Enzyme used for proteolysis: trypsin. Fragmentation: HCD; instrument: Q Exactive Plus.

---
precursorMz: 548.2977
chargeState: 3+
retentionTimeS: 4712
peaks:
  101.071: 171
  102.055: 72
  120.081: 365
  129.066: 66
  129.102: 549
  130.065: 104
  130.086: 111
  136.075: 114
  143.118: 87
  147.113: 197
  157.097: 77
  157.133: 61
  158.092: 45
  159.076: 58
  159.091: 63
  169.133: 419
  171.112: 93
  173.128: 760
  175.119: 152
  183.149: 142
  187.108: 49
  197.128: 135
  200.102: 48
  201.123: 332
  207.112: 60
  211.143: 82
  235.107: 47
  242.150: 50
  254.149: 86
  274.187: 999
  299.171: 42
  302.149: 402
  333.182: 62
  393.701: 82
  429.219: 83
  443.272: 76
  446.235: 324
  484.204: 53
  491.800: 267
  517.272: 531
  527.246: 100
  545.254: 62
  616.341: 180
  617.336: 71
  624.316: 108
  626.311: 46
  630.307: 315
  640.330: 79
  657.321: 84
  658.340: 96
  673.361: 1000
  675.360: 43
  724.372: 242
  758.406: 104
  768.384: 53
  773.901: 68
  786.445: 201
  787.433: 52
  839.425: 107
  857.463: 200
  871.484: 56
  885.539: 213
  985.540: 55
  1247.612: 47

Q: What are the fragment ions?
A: 101.071 immonium Q, 102.055 immonium E, 129.066 internal AG, 129.102 internal GV-CO, 143.118 internal LG-CO, 157.097 internal GV, 158.092 y1-NH3, 159.076 internal GT, 171.112 internal LG, 173.128 a2, 175.119 y1, 200.102 internal QA, 201.123 b2, 242.150 internal IQ, 274.187 y2, 299.171 internal GIQ, 446.235 y4, 517.272 y5, 527.246 b6-H2O, 545.254 b6, 616.341 y6, 640.330 b7-H2O, 658.340 b7, 673.361 y7, 768.384 b8-H2O, 786.445 y8, 839.425 b9-H2O, 985.540 y10

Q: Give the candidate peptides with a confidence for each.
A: SLGTEGIQAIGVAGDVR (prob. 99%)

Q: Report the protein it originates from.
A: 2,4-dienoyl-CoA reductase [(3E)-enoyl-CoA-producing] (AXG93_517s1190, A0A176VKY1), residues 57 to 73.